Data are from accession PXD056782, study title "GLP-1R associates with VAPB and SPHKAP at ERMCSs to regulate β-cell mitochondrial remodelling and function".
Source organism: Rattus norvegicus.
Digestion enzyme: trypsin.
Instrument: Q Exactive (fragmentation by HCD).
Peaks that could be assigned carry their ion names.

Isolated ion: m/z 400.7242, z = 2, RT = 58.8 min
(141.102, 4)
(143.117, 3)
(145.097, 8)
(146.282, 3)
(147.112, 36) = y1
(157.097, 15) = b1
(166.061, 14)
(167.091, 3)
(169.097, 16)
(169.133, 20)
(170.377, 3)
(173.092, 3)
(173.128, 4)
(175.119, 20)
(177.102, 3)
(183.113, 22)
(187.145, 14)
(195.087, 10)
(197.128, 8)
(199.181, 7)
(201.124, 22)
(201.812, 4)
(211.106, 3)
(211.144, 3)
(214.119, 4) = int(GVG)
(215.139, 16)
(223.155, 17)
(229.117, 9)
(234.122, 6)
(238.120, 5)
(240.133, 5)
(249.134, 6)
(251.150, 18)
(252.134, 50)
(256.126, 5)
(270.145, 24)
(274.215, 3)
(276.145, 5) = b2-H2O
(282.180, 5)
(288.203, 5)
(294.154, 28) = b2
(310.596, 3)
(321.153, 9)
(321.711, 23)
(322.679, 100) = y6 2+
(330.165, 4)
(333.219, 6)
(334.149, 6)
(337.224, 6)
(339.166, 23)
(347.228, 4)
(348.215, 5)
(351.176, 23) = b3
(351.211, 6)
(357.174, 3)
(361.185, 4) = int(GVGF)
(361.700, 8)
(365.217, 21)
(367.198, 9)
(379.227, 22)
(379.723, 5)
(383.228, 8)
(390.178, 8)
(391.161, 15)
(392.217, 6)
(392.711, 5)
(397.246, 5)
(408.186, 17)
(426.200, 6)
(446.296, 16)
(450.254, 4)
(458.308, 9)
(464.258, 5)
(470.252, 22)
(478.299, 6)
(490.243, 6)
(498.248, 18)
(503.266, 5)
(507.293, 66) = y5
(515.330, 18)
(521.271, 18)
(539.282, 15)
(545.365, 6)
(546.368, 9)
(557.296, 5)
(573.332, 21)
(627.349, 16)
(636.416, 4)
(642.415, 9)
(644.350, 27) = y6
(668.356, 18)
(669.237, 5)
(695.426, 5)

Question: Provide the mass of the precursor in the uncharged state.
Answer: Computed: 799.434 Da. Method: (m/z − 1.00728) × 2.

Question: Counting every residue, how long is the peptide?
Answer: It contains 7 residues.

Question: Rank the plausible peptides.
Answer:
1. [Carbamyl]-IHGVGFK, 0.90

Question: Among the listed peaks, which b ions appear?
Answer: b1, b2 and b3.